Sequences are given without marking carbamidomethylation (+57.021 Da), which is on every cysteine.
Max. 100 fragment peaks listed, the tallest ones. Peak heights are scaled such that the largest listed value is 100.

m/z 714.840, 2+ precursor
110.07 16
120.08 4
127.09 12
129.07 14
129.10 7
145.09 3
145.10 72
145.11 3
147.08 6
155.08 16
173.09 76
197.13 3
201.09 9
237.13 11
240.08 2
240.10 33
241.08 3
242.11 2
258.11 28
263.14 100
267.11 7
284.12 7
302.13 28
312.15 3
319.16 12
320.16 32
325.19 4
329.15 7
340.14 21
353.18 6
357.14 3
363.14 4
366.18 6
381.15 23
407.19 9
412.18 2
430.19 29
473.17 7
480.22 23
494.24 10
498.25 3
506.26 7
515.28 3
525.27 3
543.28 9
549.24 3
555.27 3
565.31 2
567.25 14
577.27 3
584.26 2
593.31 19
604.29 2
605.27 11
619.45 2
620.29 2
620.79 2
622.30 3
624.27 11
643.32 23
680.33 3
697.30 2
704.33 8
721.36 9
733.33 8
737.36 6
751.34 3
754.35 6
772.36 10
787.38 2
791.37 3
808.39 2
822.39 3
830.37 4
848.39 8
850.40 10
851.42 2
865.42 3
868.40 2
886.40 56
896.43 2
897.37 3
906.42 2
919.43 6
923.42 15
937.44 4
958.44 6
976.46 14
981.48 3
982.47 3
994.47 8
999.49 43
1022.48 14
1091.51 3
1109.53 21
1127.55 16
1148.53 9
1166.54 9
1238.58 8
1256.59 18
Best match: TAEQINEHVSGPF
P(correct): 99%
Elemental formula: C62H93N17O22 | Theoretical neutral mass: 1427.6681 Da | Intensity explained: 73% | Precursor neutral mass: 1427.665 Da | Order taken from the database: T1-A2, P12-F13
Assigned peaks:
imm. H 110.07
imm. F 120.08
a2 145.10
b2-H2O 155.08
b2 173.09
internal AE 201.09
internal HV 237.13
internal EQ-H2O 240.10
internal SGP 242.11
internal EQ 258.11
y2 263.14
internal EH 267.11
b3-H2O 284.12
b3 302.13
y3 320.16
internal AEQ 329.15
internal NEH-H2O 363.14
internal EHV 366.18
internal NEH 381.15
y4 407.19
b4-H2O 412.18
b4 430.19
internal NEHV 480.22
internal INEH 494.24
y5 506.26
a5 515.28
b5-H2O 525.27
b5 543.28
b10 2+ 555.27
y11-NH3 2+ 620.29
y11-NH3 2+ isotope 620.79
y6 643.32
y7-H2O 754.35
y7 772.36
y8-H2O 868.40
y8 886.40
b8 923.42
y9-H2O 981.48
y9-NH3 982.47
y9 999.49
b9 1022.48
b10-H2O 1091.51
b10 1109.53
y10 1127.55
b11-H2O 1148.53
b11 1166.54
y11-H2O 1238.58
y11 1256.59

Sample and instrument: Sampled organism(s): Homo sapiens. MS2 fragmentation method: HCD.